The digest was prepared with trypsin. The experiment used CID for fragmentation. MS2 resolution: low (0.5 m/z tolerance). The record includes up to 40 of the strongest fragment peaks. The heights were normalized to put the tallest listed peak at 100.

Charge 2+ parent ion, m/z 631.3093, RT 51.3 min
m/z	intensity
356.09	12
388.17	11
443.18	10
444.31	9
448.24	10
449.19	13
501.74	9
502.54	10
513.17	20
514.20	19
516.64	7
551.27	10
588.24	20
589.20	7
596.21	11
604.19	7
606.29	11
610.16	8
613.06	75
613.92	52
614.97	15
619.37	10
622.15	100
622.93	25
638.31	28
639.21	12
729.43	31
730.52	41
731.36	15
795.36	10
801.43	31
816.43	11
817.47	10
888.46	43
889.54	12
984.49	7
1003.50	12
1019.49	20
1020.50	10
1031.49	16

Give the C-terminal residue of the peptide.
Residue: lysine (K).

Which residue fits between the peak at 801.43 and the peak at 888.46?
Spacing 87.03 -> serine (S), residue mass 87.03.

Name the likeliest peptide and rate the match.
ELMSYSYGALK, 99%

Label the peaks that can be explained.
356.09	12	b_3-H2O
388.17	11	y_4
443.18	10	b_4-H2O
444.31	9	?
448.24	10	?
449.19	13	?
501.74	9	?
502.54	10	?
513.17	20	?
514.20	19	?
516.64	7	?
551.27	10	y_5
588.24	20	?
589.20	7	?
596.21	11	?
604.19	7	?
606.29	11	b_5-H2O
610.16	8	?
613.06	75	?
613.92	52	?
614.97	15	?
619.37	10	?
622.15	100	precursor-H2O^2
622.93	25	?
638.31	28	y_6
639.21	12	y_6 isotope
729.43	31	?
730.52	41	?
731.36	15	?
795.36	10	?
801.43	31	y_7
816.43	11	?
817.47	10	?
888.46	43	y_8
889.54	12	y_8 isotope
984.49	7	b_9-H2O
1003.50	12	?
1019.49	20	y_9
1020.50	10	y_9 isotope
1031.49	16	?

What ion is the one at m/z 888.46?
The ion at m/z 888.46 is y_8, corresponding to the last 8 residues (SYSYGALK), charge 1+.